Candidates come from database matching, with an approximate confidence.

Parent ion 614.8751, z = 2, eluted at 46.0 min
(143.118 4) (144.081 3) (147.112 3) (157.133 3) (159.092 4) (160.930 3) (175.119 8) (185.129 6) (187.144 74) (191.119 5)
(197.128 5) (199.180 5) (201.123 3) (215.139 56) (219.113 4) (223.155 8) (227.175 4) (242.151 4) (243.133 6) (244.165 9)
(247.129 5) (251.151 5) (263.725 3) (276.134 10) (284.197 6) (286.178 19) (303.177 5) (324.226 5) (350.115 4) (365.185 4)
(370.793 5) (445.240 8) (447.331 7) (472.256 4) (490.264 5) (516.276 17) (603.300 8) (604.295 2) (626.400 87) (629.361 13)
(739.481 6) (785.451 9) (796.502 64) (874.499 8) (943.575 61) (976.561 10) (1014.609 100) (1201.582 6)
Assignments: 157.133 LA-CO internal, 175.119 y1, 185.129 LA internal, 187.144 a2, 191.119 AF-CO internal, 197.128 b2-H2O, 199.180 IL-CO internal, 215.139 b2, 219.113 AF internal, 227.175 IL internal, 242.151 LQ internal, 276.134 AFG internal, 286.178 b3, 303.177 y2, 324.226 LPI internal, 472.256 b5-H2O, 490.264 b5, 626.400 y5, 739.481 y6, 796.502 y7, 943.575 y8, 1014.609 y9
Match: TLAFGLPILQR (99%)
Chemical formula: C58H97N15O14
Monoisotopic mass: 1227.7339 Da
Precursor error: +1.4 ppm
Matched intensity: 77%
Bonds covered: 7 of 10
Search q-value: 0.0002
Stretches of unproven order: T1-L2, P7-L9

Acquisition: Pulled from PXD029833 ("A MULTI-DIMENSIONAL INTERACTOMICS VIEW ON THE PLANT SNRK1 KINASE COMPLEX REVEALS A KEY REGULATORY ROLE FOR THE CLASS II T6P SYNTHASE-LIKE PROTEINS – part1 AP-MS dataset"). Taxonomy: Arabidopsis thaliana. Proteolysis: trypsin.